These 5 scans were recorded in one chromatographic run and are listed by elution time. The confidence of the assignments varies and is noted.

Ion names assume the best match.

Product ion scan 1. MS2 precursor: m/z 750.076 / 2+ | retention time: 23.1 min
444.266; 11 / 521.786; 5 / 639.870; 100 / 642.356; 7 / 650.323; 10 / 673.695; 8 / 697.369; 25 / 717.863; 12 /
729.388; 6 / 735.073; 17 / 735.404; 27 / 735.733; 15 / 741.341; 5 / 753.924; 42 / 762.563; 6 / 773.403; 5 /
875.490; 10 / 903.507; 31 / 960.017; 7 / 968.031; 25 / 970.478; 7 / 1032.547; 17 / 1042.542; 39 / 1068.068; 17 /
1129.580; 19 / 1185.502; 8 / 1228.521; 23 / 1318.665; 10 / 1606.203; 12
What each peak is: no assignments
Hits: unassigned

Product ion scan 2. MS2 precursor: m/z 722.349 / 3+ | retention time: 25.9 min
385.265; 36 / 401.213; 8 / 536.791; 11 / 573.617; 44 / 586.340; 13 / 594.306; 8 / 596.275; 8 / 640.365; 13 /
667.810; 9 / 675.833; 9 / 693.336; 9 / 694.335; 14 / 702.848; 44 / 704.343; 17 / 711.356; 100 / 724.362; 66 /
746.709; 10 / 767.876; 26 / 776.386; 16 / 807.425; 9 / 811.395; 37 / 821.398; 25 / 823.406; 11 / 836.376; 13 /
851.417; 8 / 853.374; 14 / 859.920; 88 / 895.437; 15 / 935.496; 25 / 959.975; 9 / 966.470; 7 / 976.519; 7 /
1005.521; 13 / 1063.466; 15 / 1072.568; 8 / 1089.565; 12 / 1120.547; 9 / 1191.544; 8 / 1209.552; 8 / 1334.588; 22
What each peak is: no assignments
Hits: unknown

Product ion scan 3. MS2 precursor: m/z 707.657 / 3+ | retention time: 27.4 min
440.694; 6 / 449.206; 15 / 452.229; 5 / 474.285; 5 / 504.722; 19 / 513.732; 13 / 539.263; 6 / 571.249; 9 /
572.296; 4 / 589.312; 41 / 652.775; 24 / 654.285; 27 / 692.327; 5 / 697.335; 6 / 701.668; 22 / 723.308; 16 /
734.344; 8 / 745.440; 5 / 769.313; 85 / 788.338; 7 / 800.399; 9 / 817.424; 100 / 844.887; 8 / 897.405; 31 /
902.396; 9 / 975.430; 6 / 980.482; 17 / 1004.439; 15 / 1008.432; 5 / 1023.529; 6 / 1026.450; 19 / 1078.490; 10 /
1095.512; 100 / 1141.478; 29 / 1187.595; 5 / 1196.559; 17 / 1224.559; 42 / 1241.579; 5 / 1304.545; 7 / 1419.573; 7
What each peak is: no assignments
Hits: no confident match

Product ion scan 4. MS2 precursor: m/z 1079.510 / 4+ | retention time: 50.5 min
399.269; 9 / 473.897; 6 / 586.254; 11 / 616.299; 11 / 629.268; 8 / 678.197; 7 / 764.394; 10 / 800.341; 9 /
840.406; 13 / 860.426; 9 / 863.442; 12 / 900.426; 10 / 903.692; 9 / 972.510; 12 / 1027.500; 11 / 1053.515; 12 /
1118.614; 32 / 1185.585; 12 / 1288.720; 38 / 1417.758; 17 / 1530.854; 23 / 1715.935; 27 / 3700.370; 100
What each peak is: no assignments
Hits: unknown

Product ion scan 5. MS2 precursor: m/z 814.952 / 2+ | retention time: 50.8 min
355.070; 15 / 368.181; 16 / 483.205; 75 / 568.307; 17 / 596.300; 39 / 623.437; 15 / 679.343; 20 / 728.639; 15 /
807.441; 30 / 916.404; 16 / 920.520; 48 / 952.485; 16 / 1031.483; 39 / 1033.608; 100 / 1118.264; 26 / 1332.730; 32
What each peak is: no assignments
Hits: no reliable match

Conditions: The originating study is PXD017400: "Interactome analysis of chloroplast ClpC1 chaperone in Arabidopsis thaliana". Source organism: Arabidopsis thaliana. The sample: material: rosette leaf, StrepTactin affinity eluate. The sample was digested using trypsin. Instrument: Q Exactive.